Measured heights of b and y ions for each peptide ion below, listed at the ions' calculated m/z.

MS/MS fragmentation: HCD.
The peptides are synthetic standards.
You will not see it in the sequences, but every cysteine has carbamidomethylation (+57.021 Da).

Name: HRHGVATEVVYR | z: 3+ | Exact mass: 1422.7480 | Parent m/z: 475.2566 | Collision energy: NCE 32
m/z | RA | ion
175.12 | 0.30 | y1
216.12 | 0.04 | b3^2+
244.63 | 0.48 | b4^2+
294.16 | 1.00 | b5^2+
294.17 | 1.00 | b2
329.68 | 0.71 | b6^2+
338.18 | 0.26 | y2
380.20 | 0.24 | b7^2+
431.23 | 0.12 | b3
437.25 | 0.67 | y3
444.73 | 0.57 | b8^2+
488.25 | 0.29 | b4
536.32 | 0.94 | y4
543.79 | 0.06 | b10^2+
565.80 | 0.10 | y10^2+
587.32 | 0.28 | b5
643.85 | 0.17 | y11^2+
658.35 | 0.24 | b6
665.36 | 0.76 | y5
759.40 | 0.03 | b7
766.41 | 0.68 | y6
837.45 | 0.64 | y7
888.44 | 0.16 | b8
936.51 | 0.04 | y8
993.54 | 0.10 | y9
//

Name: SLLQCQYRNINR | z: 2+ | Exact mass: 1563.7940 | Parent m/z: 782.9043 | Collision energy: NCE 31
m/z | RA | ion
175.12 | 1.00 | y1
201.12 | 0.86 | b2
289.16 | 0.23 | y2
314.21 | 0.37 | b3
402.25 | 0.13 | y3
442.27 | 0.13 | b4
482.26 | 0.07 | y7^2+
516.29 | 0.40 | y4
562.27 | 0.07 | y8^2+
602.30 | 0.07 | b5
626.30 | 0.16 | y9^2+
682.85 | 0.15 | y10^2+
730.36 | 0.10 | b6
739.39 | 0.09 | y11^2+
1049.52 | 0.18 | b8
1123.54 | 0.04 | y8
1163.56 | 0.10 | b9
1276.65 | 0.11 | b10
1364.69 | 0.07 | y10
1390.69 | 0.46 | b11
//

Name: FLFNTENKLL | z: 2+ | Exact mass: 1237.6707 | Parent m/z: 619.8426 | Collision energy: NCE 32
m/z | RA | ion
132.10 | 0.17 | y1
245.19 | 0.11 | y2
261.16 | 1.00 | b2
373.28 | 0.16 | y3
408.23 | 0.09 | b3
487.32 | 0.15 | y4
522.27 | 0.04 | b4
616.37 | 0.09 | y5
623.32 | 0.04 | b5
717.41 | 0.16 | y6
752.36 | 0.04 | b6
831.46 | 0.30 | y7
866.40 | 0.04 | b7
978.53 | 0.48 | y8
994.50 | 0.06 | b8
1091.61 | 0.06 | y9
1107.58 | 0.08 | b9
//

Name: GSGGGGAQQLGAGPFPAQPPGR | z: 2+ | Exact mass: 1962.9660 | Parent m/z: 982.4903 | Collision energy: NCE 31
m/z | RA | ion
175.12 | 0.04 | y1
232.14 | 0.02 | y2
329.19 | 0.08 | y3
426.25 | 1.00 | y4
444.18 | 0.02 | b7
554.30 | 0.07 | y5
572.24 | 0.07 | b8
625.34 | 0.03 | y6
700.30 | 0.05 | b9
722.39 | 0.36 | y7
813.38 | 0.06 | b10
869.46 | 0.02 | y8
941.44 | 0.04 | b12
966.52 | 0.21 | y9
998.47 | 0.02 | b13
1023.54 | 0.41 | y10
1094.57 | 0.13 | y11
1151.60 | 0.57 | y12
1242.59 | 0.03 | b15
1264.68 | 0.22 | y13
1392.74 | 0.14 | y14
1410.68 | 0.02 | b17
1520.80 | 0.07 | y15
1538.73 | 0.05 | b18
//

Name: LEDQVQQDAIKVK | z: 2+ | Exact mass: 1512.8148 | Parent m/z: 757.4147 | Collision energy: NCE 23
m/z | RA | ion
147.11 | 0.13 | y1
243.13 | 0.15 | b2
246.18 | 0.15 | y2
358.16 | 0.05 | b3
374.28 | 0.26 | y3
486.22 | 0.16 | b4
558.40 | 0.16 | y5
578.84 | 0.30 | y10^2+
585.29 | 0.23 | b5
636.35 | 1.00 | y11^2+
673.42 | 0.07 | y6
684.36 | 0.15 | b12^2+
700.87 | 0.17 | y12^2+
713.35 | 0.05 | b6
801.48 | 0.07 | y7
929.54 | 0.57 | y8
956.43 | 0.13 | b8
1027.47 | 0.07 | b9
1028.61 | 0.18 | y9
1140.55 | 0.25 | b10
1271.70 | 0.13 | y11
//

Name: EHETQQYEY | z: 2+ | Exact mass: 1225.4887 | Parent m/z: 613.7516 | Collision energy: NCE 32
m/z | RA | ion
182.08 | 0.94 | y1
249.10 | 0.19 | b4^2+
267.11 | 0.38 | b2
311.12 | 0.05 | y2
313.13 | 0.11 | b5^2+
377.16 | 0.15 | b6^2+
396.15 | 0.46 | b3
497.20 | 0.22 | b4
625.26 | 0.44 | b5
753.32 | 1.00 | b6
916.38 | 0.34 | b7
1045.42 | 0.16 | b8
//

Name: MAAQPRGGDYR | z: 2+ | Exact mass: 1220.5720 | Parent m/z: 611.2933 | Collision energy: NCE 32
m/z | RA | ion
175.12 | 0.05 | y1
203.08 | 0.04 | b2
274.12 | 0.03 | b3
338.18 | 1.00 | y2
402.18 | 0.02 | b4
410.71 | 0.02 | y7^2+
545.77 | 0.01 | y10^2+
567.25 | 0.01 | y5
655.33 | 0.01 | b6
884.40 | 0.85 | b9
1047.47 | 0.01 | b10
//